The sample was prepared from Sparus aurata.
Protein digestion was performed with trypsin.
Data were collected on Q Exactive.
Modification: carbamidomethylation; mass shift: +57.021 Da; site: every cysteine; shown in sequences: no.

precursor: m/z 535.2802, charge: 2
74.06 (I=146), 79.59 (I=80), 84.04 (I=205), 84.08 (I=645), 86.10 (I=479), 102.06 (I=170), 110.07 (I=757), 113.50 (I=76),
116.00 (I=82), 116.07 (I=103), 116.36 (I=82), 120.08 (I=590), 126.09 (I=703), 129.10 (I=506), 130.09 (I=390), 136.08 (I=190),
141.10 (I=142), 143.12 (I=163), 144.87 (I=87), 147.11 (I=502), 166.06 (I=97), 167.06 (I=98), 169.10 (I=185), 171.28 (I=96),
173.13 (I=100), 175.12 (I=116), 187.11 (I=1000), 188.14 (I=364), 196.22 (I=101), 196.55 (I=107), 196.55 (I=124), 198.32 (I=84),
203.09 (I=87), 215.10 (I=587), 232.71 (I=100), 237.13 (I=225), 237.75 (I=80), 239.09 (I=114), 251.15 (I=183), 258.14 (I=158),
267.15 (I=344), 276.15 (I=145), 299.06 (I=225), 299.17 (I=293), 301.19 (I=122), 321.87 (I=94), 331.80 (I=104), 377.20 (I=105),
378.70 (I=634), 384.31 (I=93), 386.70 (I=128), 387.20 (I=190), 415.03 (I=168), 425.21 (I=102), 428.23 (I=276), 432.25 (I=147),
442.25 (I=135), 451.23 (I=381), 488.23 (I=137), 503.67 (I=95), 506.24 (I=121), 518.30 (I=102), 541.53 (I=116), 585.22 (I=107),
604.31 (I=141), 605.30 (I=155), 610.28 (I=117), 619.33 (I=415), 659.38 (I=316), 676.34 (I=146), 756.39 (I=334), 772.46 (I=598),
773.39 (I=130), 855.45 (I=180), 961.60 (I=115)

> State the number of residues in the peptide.
9 residues long.

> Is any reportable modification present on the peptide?
The answer is no.

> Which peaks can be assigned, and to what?
* 147.11 = y1+ +K
* 276.15 = y2+ +E
* 377.20 = y3+ +T
* 506.24 = y4+ +E
* 619.33 = y5+ +I
* 756.39 = y6+ +H
* 378.70 = y6++
* 855.45 = y7+ +V
* 428.23 = y7++
* 215.10 = b2+ +DV
* 451.23 = b4+ +VH
* 129.10 = y1-H2O+
* 130.09 = y1-NH3+
* 258.14 = y2-H2O+
* 488.23 = y4-H2O+
* 187.11 = a2+
* 74.06 = T immonium
* 84.04 = E-H2O immonium
* 84.08 = K-NH3 immonium
* 86.10 = L/I immonium
* 102.06 = E immonium
* 110.07 = H immonium

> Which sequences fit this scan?
DVVHIETEK
ID confidence: high, 99%
Could also be: n/a

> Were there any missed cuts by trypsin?
None were missed.

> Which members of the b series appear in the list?
b2 and b4.

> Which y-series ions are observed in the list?
y1, y2, y3, y4, y5, y6 and y7.

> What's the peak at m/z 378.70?
m/z 378.70 is y6++: the last 6 residues (HIETEK), charge 2+.